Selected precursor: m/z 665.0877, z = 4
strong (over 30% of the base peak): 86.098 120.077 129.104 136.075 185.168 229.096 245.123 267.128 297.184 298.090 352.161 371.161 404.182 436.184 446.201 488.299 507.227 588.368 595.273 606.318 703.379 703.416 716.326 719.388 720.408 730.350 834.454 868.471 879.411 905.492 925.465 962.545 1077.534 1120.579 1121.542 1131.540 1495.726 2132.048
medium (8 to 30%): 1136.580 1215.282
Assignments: 436.184: y3 +C[+57.0215]EK | 507.227: y4 +A | 719.388: y6 +IV | 905.492: y8 +SV | 1120.579: y10 +SQ | 488.299: b4 | 703.379: b6 +SQ | 1077.534: b9 +MQD | 129.104: y1-H2O | 1131.540: b10-NH3 | 86.098: imm. L/I
Ranking:
* RFLASQMQDALFESQSVIVAC[+57.0215]EK (0.90)
PTMs: carbamidomethylation on C21
Theoretical neutral mass: 2656.2989 Da
Error: +8.6 ppm
Intensity explained: 34%
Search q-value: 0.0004
Species: Helicobacter pylori
Neutral mass: 2656.322 Da
Residues the ladder does not order: R1-A4, S5-Q6, M7-D9, A10-E13, S14-Q15, S16-V17, I18-V19, C21-K23

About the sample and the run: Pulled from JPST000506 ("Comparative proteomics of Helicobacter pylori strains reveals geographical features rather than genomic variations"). Digestion of the proteins employed trypsin.